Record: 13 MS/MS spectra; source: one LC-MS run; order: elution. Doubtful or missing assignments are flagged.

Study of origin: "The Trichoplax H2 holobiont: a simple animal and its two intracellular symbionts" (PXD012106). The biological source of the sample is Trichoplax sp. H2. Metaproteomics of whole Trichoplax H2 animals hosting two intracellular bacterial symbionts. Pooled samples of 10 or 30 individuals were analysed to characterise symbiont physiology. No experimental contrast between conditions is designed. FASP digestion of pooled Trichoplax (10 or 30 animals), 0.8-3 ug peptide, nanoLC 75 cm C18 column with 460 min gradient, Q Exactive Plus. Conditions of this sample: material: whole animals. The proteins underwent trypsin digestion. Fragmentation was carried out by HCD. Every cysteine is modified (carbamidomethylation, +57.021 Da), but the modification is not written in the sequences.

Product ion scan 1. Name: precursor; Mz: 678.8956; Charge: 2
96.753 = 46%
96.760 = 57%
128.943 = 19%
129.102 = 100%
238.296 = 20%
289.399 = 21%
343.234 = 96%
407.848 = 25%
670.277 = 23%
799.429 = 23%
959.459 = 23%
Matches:
1. KGIKDGEASKPVK 0.60
2. something unlisted 0.40
Annotated peaks: 129.102: y1-H2O | 343.234: y3 | 799.429: b8

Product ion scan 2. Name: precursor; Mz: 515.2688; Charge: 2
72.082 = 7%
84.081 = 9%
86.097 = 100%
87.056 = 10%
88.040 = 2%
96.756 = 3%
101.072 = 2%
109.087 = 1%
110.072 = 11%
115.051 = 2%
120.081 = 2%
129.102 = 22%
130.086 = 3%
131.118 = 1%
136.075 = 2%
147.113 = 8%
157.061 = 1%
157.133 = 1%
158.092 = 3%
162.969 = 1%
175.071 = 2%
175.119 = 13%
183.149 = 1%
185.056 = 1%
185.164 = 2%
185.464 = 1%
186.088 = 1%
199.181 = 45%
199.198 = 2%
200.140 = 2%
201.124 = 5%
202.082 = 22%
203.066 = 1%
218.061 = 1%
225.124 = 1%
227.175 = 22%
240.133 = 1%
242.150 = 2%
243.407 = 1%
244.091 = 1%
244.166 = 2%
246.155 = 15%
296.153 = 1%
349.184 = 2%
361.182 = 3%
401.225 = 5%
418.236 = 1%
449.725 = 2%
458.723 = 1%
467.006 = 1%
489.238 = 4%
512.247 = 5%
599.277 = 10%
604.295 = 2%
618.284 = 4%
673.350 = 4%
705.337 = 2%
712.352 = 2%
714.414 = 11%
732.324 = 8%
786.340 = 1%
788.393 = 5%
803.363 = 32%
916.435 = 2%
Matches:
1. ILANEQDAR 0.99
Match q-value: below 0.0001
Annotated peaks: 86.097: immonium L/I | 87.056: immonium N | 88.040: immonium D | 101.072: immonium Q | 158.092: y1-NH3 | 175.119: y1 | 186.088: internal AN | 199.181: a2 | 227.175: b2 | 244.091: internal NE | 246.155: y2 | 361.182: y3 | 449.725: y8-H2O^2+ | 458.723: y8^2+ | 489.238: y4 | 618.284: y5 | 732.324: y6 | 786.340: y7-NH3 | 803.363: y7 | 916.435: y8

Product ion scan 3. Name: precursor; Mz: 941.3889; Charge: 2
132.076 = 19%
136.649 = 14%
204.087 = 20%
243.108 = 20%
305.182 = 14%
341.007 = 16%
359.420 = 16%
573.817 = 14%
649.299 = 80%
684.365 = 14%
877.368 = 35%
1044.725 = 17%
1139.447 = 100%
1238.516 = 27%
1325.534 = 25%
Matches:
1. NQDGAASVSDCQPCSTGK 0.90
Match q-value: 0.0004
Annotated peaks: 243.108: b2 | 305.182: y3 | 649.299: y6 | 1139.447: y10 | 1238.516: y11 | 1325.534: y12

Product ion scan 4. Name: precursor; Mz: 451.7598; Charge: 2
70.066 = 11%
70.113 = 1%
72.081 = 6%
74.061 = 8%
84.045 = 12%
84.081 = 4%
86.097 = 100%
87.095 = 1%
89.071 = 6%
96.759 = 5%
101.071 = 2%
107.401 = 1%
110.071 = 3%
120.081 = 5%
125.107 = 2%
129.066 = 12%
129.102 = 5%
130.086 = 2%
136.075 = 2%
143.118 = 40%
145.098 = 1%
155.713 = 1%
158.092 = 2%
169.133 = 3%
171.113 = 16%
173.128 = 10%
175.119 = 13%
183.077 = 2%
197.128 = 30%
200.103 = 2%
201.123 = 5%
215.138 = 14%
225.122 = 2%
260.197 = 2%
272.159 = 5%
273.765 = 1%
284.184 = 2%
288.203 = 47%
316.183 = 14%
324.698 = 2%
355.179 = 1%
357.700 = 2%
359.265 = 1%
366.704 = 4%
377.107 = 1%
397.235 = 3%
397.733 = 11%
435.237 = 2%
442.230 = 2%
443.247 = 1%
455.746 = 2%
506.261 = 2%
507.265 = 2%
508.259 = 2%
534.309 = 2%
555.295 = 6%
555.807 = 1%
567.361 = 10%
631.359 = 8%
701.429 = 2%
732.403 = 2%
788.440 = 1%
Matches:
1. GITPVM(+15.99)LR 0.99
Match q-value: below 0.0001
Annotated peaks: 70.066: immonium P | 72.081: immonium V | 74.061: immonium T | 86.097: immonium L/I | 143.118: a2 | 158.092: y1-NH3 | 169.133: internal PV-CO | 171.113: b2 | 175.119: y1 | 197.128: internal PV | 215.138: internal IT | 272.159: b3 | 284.184: y5-CH4SO^2+ | 288.203: y2 | 316.183: y5^2+ | 357.700: y6-H2O^2+ | 366.704: y6^2+ | 435.237: y3 | 443.247: p-NH3^2+ | 534.309: y4 | 567.361: y5-CH4SO | 631.359: y5 | 732.403: y6

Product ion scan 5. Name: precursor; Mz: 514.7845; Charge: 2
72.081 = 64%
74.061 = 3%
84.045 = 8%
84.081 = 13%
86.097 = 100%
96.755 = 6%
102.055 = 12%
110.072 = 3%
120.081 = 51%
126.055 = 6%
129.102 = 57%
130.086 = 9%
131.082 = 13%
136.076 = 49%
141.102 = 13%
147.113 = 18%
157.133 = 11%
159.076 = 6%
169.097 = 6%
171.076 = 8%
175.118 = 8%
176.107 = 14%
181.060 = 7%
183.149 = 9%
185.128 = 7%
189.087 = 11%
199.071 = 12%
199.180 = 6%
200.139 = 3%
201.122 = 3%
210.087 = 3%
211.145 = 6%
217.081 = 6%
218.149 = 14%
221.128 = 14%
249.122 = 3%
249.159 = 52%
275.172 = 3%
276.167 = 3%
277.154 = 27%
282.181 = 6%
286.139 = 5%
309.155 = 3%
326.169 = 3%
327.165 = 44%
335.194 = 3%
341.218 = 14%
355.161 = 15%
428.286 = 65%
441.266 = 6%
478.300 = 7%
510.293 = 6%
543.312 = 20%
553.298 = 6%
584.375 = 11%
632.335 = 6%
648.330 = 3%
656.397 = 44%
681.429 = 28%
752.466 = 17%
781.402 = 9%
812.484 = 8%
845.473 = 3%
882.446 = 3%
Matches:
1. ESGVLDPLAK 0.99
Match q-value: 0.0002
Annotated peaks: 72.081: immonium V | 84.045: immonium E-H2O | 84.081: immonium K-NH3 | 86.097: immonium L/I | 102.055: a1 | 129.102: y1-H2O | 130.086: y1-NH3 | 147.113: y1 | 157.133: internal LA-CO | 183.149: internal PL-CO | 185.128: internal LA | 189.087: a2 | 199.071: b2-H2O | 200.139: y2-H2O | 201.122: y2-NH3 | 211.145: internal PL | 217.081: b2 | 218.149: y2 | 282.181: internal PLA | 326.169: internal LDP | 355.161: b4-H2O | 428.286: y4 | 543.312: y5 | 656.397: y6 | 812.484: y8 | 882.446: b9

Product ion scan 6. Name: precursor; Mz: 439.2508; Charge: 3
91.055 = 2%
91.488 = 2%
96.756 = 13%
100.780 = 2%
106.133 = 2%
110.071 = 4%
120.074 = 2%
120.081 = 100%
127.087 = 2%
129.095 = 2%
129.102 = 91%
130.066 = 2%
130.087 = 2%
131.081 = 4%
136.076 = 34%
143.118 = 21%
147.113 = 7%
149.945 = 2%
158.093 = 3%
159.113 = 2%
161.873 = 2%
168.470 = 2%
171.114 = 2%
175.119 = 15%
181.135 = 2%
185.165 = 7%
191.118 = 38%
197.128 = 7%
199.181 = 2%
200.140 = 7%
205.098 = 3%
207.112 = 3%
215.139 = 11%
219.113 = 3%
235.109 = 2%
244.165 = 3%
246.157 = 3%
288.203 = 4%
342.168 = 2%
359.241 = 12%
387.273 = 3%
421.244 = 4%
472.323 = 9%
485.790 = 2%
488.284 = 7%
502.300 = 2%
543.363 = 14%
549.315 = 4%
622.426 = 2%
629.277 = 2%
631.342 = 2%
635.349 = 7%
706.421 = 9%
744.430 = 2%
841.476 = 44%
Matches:
1. AFGAKPLEDVLR 0.99
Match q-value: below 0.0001
Annotated peaks: 120.081: immonium F | 158.093: y1-NH3 | 175.119: y1 | 191.118: a2 | 200.140: internal AK | 205.098: internal FG | 219.113: b2 | 288.203: y2 | 387.273: y3 | 421.244: y7^2+ | 502.300: y4 | 549.315: y10^2+ | 631.342: y5 | 744.430: y6 | 841.476: y7

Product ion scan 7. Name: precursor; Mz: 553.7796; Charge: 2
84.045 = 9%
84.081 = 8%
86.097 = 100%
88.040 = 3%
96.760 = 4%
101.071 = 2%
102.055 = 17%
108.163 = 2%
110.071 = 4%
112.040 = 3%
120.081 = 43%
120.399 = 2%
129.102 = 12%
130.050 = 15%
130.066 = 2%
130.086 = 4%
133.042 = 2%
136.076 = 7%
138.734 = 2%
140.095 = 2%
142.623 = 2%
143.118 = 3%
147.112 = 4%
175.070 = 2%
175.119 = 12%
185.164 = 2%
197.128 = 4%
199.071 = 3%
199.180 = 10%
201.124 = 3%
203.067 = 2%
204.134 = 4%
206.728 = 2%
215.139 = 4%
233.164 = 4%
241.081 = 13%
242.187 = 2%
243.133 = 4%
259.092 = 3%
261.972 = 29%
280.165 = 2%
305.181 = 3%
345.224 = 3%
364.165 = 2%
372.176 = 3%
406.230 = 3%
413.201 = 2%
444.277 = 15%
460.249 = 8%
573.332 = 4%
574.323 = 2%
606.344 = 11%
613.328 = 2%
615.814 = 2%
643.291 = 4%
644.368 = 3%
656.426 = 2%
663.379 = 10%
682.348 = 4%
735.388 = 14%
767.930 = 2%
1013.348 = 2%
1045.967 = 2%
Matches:
1. (+42.01)-SEIESLTTGK 0.90
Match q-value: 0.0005
Annotated peaks: 84.045: immonium E-H2O | 84.081: immonium K-NH3 | 86.097: immonium L/I | 102.055: a1 | 129.102: y1-H2O | 130.050: b1 | 130.086: y1-NH3 | 147.112: y1 | 197.128: internal LT-H2O | 201.124: internal SL | 204.134: y2 | 215.139: internal LT | 241.081: b2-H2O | 243.133: internal EI | 259.092: b2 | 305.181: y3 | 372.176: b3 | 406.230: y4 | 606.344: y6 | 735.388: y7

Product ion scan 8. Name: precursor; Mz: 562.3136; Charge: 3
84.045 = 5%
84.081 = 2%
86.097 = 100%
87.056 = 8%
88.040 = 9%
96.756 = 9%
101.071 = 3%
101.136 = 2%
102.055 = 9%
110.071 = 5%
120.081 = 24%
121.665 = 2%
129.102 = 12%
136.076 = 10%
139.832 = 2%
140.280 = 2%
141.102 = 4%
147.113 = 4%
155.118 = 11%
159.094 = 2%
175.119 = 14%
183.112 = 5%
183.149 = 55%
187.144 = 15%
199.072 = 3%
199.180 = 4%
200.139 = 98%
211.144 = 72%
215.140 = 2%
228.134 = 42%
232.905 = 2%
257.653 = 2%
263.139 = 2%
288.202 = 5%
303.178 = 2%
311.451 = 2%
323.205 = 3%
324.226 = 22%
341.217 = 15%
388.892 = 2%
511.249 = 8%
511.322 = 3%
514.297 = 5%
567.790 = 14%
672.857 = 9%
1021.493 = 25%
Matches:
1. NILPILPSEEFKER 0.90
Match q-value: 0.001
Annotated peaks: 84.045: immonium E-H2O | 84.081: immonium K-NH3 | 86.097: immonium L/I | 87.056: a1 | 102.055: immonium E | 120.081: immonium F | 175.119: y1 | 183.149: internal LP-CO | 200.139: a2 | 211.144: internal LP | 228.134: b2 | 323.205: b3-H2O | 324.226: internal ILP | 341.217: b3 | 511.249: y8^2+ | 567.790: y9^2+ | 672.857: y11^2+ | 1021.493: y8

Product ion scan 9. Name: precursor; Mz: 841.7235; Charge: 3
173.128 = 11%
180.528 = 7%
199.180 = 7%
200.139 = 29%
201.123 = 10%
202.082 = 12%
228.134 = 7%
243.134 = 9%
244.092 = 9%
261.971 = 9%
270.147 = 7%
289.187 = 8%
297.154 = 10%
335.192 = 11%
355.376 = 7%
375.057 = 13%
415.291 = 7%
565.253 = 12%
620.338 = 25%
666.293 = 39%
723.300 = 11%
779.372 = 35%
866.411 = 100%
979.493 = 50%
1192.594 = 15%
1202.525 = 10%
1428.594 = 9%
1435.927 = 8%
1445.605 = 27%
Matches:
1. ELEIAEQHLEEDAAM(+15.99)FDEFLK 0.60
2. something unlisted 0.40
Annotated peaks: 243.134: b2 | 666.293: y11^2+ | 1192.594: b10 | 1202.525: y10

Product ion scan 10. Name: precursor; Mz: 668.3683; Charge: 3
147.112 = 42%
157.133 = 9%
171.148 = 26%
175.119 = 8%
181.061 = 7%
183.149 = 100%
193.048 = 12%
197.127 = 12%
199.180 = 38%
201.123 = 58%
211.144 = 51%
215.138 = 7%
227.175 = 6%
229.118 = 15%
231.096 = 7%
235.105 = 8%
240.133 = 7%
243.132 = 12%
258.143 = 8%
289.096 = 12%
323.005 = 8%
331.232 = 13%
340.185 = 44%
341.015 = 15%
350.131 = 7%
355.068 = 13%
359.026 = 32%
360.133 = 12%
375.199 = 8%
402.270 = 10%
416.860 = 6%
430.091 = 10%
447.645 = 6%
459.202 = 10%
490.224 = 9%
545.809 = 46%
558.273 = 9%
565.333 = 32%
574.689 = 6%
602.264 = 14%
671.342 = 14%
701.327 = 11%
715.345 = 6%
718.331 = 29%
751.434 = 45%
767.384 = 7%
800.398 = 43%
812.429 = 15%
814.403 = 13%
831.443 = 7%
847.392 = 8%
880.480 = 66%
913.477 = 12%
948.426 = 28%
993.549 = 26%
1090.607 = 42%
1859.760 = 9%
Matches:
1. VVACQLEIPLESVYAALK 0.99
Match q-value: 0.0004
Annotated peaks: 147.112: y1 | 171.148: a2 | 331.232: y3 | 340.185: internal EIP | 360.133: internal ACQ | 402.270: y4 | 459.202: internal VACQ | 545.809: y10^2+ | 558.273: b5 | 565.333: y5 | 671.342: b6 | 751.434: y7 | 800.398: b7 | 880.480: y8 | 913.477: b8 | 993.549: y9 | 1090.607: y10

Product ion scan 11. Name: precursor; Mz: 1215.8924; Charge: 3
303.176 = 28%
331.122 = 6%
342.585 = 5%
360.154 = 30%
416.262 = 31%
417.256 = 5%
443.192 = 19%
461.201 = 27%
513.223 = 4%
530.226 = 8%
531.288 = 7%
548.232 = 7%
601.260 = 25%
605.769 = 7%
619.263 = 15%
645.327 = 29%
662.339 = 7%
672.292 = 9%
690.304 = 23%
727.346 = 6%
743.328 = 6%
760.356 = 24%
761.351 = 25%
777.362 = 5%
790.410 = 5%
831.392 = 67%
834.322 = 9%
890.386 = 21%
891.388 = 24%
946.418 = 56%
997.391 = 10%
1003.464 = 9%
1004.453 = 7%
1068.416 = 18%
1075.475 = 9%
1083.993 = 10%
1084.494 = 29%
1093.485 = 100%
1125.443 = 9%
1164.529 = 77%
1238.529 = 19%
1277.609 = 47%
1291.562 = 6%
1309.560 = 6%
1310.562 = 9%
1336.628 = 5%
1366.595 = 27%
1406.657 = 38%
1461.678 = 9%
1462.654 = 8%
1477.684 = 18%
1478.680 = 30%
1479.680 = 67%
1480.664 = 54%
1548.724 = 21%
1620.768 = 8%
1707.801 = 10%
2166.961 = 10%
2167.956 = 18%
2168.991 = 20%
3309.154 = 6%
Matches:
1. SENMDKEYAGIAGIPDFTSAAAELAFDADNDIQR 0.99
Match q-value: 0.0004
Annotated peaks: 303.176: y2 | 331.122: b3 | 360.154: internal PDF | 416.262: y3 | 461.201: internal PDFT | 531.288: y4 | 548.232: internal PDFTS | 645.327: y5 | 743.328: y6-NH3 | 760.356: y6 | 831.392: y7 | 834.322: b7 | 946.418: y8 | 997.391: b8 | 1068.416: b9 | 1075.475: y9-H2O | 1083.993: y20^2+ | 1093.485: y9 | 1125.443: b10 | 1164.529: y10 | 1238.529: b11 | 1277.609: y11 | 1291.562: b12-H2O | 1309.560: b12 | 1310.562: b12 iso1 | 1366.595: b13 | 1406.657: y12 | 1461.678: b14-H2O | 1462.654: b14-NH3 | 1477.684: y13 | 1478.680: y13 iso1 | 1479.680: b14 | 1548.724: y14 | 2166.961: y20 | 2167.956: y20 iso1 | 2168.991: b21

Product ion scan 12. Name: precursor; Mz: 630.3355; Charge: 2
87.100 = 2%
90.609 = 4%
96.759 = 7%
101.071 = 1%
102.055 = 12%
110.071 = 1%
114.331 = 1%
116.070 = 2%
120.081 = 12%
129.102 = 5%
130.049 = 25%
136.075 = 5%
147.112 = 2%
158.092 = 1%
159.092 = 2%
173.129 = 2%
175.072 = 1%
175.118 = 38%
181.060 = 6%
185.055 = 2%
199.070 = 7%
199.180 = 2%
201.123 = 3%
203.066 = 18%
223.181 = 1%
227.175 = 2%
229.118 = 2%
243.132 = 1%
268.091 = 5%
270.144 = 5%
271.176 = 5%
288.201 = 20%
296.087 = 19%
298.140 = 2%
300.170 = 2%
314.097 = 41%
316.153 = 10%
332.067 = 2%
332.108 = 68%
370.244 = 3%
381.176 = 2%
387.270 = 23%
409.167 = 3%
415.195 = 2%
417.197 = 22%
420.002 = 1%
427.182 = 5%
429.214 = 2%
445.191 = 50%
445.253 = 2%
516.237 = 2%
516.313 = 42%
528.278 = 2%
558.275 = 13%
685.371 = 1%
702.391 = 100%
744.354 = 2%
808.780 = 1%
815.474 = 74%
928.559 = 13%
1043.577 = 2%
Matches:
1. (+42.01)-SSDLLWEVLR 0.99
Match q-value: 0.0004
Annotated peaks: 102.055: a1 | 130.049: b1 | 158.092: y1-NH3 | 159.092: immonium W | 175.072: internal SD-CO | 175.118: y1 | 185.055: internal SD-H2O | 199.070: b2-H2O | 199.180: internal LL-CO | 201.123: internal DL-CO | 203.066: internal SD | 227.175: internal LL | 229.118: internal DL | 271.176: y2-NH3 | 288.201: y2 | 300.170: internal LW | 314.097: b3-H2O | 332.108: b3 | 370.244: y3-NH3 | 387.270: y3 | 415.195: internal WEV | 417.197: a4 | 427.182: b4-H2O | 429.214: internal LWE | 445.191: b4 | 516.313: y4 | 528.278: internal DLLW | 558.275: b5 | 685.371: y5-NH3 | 702.391: y5 | 744.354: b6 | 815.474: y6 | 928.559: y7 | 1043.577: y8

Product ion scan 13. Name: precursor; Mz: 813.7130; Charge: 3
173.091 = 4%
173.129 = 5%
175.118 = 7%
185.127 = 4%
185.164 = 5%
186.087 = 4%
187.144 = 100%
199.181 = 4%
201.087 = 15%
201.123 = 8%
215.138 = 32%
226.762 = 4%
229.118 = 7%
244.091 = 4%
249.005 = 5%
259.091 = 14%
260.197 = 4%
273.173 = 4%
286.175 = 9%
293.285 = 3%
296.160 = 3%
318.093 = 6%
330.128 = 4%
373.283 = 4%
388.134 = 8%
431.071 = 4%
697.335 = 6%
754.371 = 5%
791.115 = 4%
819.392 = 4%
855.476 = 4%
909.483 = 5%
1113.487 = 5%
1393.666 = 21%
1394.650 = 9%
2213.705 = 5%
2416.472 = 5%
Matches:
1. TLAEEEEMLGSVCSHFMDLLK 0.90
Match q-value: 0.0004
Annotated peaks: 173.091: internal AE-CO | 185.127: internal LA | 187.144: y3^2+ | 201.087: internal AE | 201.123: internal DL-CO | 215.138: b2 | 229.118: internal DL | 259.091: internal EE | 260.197: y2 | 286.175: b3 | 330.128: internal AEE | 373.283: y3 | 388.134: internal EEE | 697.335: y12^2+ | 819.392: y14^2+ | 1393.666: y12